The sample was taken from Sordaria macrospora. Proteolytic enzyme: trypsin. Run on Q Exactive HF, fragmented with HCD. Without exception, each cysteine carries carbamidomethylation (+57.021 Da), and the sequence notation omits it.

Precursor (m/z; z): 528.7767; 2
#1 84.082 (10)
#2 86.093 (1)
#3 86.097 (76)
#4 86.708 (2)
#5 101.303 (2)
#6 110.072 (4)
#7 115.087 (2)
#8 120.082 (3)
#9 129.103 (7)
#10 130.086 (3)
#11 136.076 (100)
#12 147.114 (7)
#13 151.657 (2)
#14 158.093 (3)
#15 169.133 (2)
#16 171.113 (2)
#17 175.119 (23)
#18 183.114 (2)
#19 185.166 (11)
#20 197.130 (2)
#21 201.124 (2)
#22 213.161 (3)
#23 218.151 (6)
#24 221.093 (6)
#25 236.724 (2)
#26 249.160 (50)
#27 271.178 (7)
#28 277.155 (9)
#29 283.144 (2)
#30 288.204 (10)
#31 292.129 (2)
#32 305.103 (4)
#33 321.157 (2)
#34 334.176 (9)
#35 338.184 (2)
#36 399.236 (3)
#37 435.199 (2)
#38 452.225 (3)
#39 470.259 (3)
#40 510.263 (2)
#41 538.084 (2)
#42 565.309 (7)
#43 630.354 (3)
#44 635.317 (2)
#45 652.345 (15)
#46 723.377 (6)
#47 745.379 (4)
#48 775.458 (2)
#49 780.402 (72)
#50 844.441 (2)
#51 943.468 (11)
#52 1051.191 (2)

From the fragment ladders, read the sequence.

Precursor record: m/z 528.7767 | charge 2+ | neutral mass 1055.539 Da.

Series: y; read from: C-terminus; start: water plus a proton (19.018):
y1 175.119: +156.101 = R
y2 338.184: +163.065 = Y
y3 452.225: +114.041 = N
y4 565.309: +113.084 = L/I
y5 652.345: +87.036 = S
y6 723.377: +71.032 = A
y7 780.402: +57.025 = G
y8 943.468: +163.066 = Y
What is left from the last y ion to MH+: 113.08 = L/I

We read the b series from the N-terminus, starting from a proton (1.007):
b2 277.155: +276.148 = a gap that could be L/I + Y
b3 334.176: +57.021 = G

The matching peptide is LYGASLNYR; 1055.540 Da is its calculated mass. The steps do not tell L from I, so the letters chosen there are not shown by the ladders.

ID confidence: confident, 99%
Interpreted peaks: 136.076 [imm. Y], 86.097 [imm. L/I], 780.402 [y7], 249.160 [a2], 175.119 [y1], 652.345 [y5], 943.468 [y8], 334.176 [b3], 277.155 [b2], 565.309 [y4], 723.377 [y6], 221.093 [int. YG], 158.093 [y1-NH3], 452.225 [y3], 435.199 [y3-NH3], 321.157 [y2-NH3], 635.317 [y5-NH3], 338.184 [y2], 292.129 [int. YGA], 201.124 [int. SL], 183.114 [int. SL-H2O]